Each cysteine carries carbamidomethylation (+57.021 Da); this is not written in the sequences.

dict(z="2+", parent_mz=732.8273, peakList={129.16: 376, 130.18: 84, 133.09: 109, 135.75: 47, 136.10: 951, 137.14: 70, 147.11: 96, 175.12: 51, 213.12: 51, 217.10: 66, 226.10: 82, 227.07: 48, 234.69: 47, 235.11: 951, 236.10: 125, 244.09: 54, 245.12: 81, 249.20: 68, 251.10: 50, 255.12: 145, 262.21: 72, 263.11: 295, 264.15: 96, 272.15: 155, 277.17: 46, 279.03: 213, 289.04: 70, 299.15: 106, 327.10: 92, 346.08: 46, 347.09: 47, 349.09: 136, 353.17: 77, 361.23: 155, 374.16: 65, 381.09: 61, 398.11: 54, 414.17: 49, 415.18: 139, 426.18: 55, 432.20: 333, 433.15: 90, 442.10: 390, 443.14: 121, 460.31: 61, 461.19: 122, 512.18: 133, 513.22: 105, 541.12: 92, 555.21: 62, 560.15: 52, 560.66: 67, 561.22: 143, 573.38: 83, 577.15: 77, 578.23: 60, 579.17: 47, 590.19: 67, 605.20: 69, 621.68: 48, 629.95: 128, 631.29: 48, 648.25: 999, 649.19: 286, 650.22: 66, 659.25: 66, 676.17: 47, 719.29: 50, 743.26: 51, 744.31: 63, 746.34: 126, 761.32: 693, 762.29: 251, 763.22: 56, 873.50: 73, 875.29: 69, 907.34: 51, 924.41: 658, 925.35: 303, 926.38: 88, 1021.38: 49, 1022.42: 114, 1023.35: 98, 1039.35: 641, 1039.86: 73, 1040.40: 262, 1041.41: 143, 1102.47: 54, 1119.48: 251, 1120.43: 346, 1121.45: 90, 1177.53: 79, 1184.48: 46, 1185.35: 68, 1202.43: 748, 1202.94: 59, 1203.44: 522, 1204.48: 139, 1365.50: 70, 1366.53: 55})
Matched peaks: 136.10 -> immonium Y, 175.12 -> y1, 235.11 -> a2, 245.12 -> b2-H2O, 255.12 -> y2-NH3, 263.11 -> b2, 272.15 -> y2, 398.11 -> a3, 414.17 -> y3-H2O, 415.18 -> y3-NH3, 426.18 -> b3, 432.20 -> y3, 433.15 -> y3 isotope, 541.12 -> b4, 561.22 -> y4, 631.29 -> y5-NH3, 648.25 -> y5, 649.19 -> y5 isotope, 743.26 -> y6-H2O, 744.31 -> y6-NH3, 761.32 -> y6, 762.29 -> y6 isotope, 907.34 -> y7-NH3, 924.41 -> y7, 925.35 -> y7 isotope, 1021.38 -> y8-H2O, 1022.42 -> y8-NH3, 1039.35 -> y8, 1184.48 -> y9-H2O, 1202.43 -> y9, 1365.50 -> y10, 1366.53 -> y10 isotope
Rank 1: VYYDYISECPR (99%)
Modified residues: only the fixed ones
Formula: C66H93N15O21S
Calculated mass: 1463.6391 Da
Precursor error: +0.6 ppm
Intensity explained: 55%
Bonds covered: 10 of 10
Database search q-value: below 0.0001
Observed mass: 1463.640 Da

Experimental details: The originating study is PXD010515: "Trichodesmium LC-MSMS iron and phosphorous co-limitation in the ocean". Taxon: Trichodesmium erythraeum IMS101. Conditions of this sample: strain: IMS101. The peptides come from proteins digested with trypsin. Mass spectrometer: Orbitrap Fusion. Fragment m/z values are accurate only to about 0.5.